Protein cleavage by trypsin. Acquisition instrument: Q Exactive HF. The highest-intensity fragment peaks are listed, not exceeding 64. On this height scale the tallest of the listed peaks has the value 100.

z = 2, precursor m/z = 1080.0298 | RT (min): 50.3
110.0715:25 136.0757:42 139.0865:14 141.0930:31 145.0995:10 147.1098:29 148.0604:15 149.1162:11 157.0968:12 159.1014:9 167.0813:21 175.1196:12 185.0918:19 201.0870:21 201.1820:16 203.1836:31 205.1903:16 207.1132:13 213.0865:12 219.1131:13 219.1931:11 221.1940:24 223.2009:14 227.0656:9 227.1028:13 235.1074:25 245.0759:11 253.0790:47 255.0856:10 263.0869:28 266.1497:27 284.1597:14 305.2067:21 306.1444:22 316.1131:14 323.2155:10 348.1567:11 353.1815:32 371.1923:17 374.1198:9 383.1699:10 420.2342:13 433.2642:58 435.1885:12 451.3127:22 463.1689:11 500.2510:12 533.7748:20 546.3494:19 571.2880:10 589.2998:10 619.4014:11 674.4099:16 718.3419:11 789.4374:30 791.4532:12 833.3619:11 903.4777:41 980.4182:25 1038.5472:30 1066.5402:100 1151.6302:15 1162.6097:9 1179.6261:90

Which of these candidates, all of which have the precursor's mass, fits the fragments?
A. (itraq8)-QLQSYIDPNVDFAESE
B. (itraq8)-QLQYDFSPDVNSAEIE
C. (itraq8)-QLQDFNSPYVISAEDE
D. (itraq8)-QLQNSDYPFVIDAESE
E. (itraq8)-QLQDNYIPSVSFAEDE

Which one? E, (itraq8)-QLQDNYIPSVSFAEDE. Matched fragment ions of the b and y series: 4 for A, 4 for B, 7 for C, 4 for D and 11 for E.

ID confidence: confident, 99%
Peak labels: 136.0757: immonium Y, 148.0604: y1, 245.0759: y2-H2O, 263.0869: y2, 266.1497: int PSV-H2O, 284.1597: int PSV, 306.1444: int SFA, 316.1131: int AED, 348.1567: int FAE, 371.1923: int PSVS, 374.1198: y3-H2O, 433.2642: b1, 435.1885: int SFAE, 463.1689: y4, 546.3494: b2, 589.2998: int PSVSFA, 674.4099: b3, 789.4374: b4, 903.4777: b5, 980.4182: y9, 1038.5472: a6, 1066.5402: b6, 1151.6302: a7, 1162.6097: b7-NH3, 1179.6261: b7